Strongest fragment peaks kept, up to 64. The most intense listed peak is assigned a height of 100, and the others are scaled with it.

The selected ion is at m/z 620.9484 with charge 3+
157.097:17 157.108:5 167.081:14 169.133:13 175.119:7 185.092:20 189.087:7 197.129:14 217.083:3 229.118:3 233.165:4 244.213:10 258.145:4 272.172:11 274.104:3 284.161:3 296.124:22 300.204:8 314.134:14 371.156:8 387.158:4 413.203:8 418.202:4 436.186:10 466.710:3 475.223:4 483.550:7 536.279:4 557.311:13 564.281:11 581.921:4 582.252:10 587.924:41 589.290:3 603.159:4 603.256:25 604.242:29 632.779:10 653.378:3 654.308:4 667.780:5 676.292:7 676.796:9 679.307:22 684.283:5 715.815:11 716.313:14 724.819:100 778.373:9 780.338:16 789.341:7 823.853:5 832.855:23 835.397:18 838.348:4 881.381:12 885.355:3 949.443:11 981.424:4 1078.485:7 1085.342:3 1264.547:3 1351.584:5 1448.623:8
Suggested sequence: VPSEPSGEENGVDKC[Carbamidomethyl]EK
Confidence: very high, 99%
Other possibilities: none found
PTMs: carbamidomethylation on C15 | Molecular formula: C75H121N21O32S | Theoretical neutral mass: 1859.8207 Da | Precursor mass error: +1.4 ppm | Explained intensity: 75% | Protein match: Actin-related protein 2/3 complex subunit 4 (EHI_030820, C4LSV0) | Organism: Entamoeba histolytica | Neutral mass: 1859.823 Da
Annotation:
m/z 157.097: int. GV
m/z 167.081: int. PS-H2O
m/z 169.133: a2
m/z 185.092: int. PS
m/z 189.087: int. SE-CO
m/z 197.129: b2
m/z 217.083: int. SE
m/z 258.145: y2-H2O
m/z 274.104: int. SGE
m/z 284.161: b3
m/z 296.124: int. PSE-H2O
m/z 314.134: int. PSE
m/z 371.156: int. EPSG
m/z 413.203: b4
m/z 418.202: y7²⁺
m/z 436.186: y3
m/z 466.710: y8-NH3²⁺
m/z 475.223: y8²⁺
m/z 564.281: y4
m/z 587.924: y16³⁺
m/z 632.779: y11²⁺
m/z 654.308: b7
m/z 667.780: y12-NH3²⁺
m/z 676.292: y12²⁺
m/z 676.796: y12²⁺+i
m/z 679.307: y5
m/z 715.815: y13-H2O²⁺
m/z 716.313: y13-H2O²⁺+i
m/z 724.819: y13²⁺
m/z 778.373: y6
m/z 780.338: y14-H2O²⁺
m/z 789.341: y14²⁺
m/z 823.853: y15-H2O²⁺
m/z 832.855: y15²⁺
m/z 835.397: y7
m/z 881.381: y16²⁺
m/z 949.443: y8
m/z 1078.485: y9
m/z 1264.547: y11
m/z 1351.584: y12
m/z 1448.623: y13

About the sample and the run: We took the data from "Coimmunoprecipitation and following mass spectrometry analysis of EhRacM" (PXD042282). organism=Entamoeba histolytica HM-1:IMSS. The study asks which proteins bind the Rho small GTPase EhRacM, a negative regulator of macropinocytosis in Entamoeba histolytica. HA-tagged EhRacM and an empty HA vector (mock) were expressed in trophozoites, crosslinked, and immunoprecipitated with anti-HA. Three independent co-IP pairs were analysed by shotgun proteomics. The protease here was trypsin. Measurements were performed with Orbitrap Fusion Lumos as the instrument.